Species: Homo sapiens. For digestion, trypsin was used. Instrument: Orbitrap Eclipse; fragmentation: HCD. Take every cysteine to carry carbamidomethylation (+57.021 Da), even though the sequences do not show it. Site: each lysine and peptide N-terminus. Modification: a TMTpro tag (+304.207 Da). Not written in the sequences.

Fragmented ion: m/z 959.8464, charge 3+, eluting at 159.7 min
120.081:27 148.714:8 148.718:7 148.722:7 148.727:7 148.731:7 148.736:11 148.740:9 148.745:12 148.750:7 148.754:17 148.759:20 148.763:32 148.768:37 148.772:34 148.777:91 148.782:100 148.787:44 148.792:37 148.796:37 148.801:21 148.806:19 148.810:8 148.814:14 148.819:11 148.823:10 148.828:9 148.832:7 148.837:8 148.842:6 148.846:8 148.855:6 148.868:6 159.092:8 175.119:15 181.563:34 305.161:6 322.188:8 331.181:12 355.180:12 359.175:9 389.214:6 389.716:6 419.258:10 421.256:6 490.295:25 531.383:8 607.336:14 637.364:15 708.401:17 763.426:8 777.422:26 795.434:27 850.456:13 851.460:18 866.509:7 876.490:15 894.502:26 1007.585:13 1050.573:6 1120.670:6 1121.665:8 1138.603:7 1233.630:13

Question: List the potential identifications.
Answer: NAFASVILFGTNNSSSISGVWVFR
Est. probability: 99%
Next best: none

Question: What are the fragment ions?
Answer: 175.119 (y1); 322.188 (y2); 421.256 (y3); 607.336 (y4); 763.426 (y6); 850.456 (y7); 1050.573 (y9); 419.258 (b1); 490.295 (b2); 637.364 (b3); 708.401 (b4); 795.434 (b5); 894.502 (b6); 1007.585 (b7); 1120.670 (b8); 305.161 (y2-NH3); 777.422 (b5-H2O); 876.490 (b6-H2O); 866.509 (a6); 120.081 (immonium F); 159.092 (immonium W); 1121.665 (b8+i)

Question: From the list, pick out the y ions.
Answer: y1, y2, y3, y4, y6, y7 and y9.

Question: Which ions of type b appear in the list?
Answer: b1, b2, b3, b4, b5, b6, b7 and b8.

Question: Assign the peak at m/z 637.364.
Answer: Ion: b3. m/z: 637.364. Corresponds to the first 3 residues (NAF), charge 1+.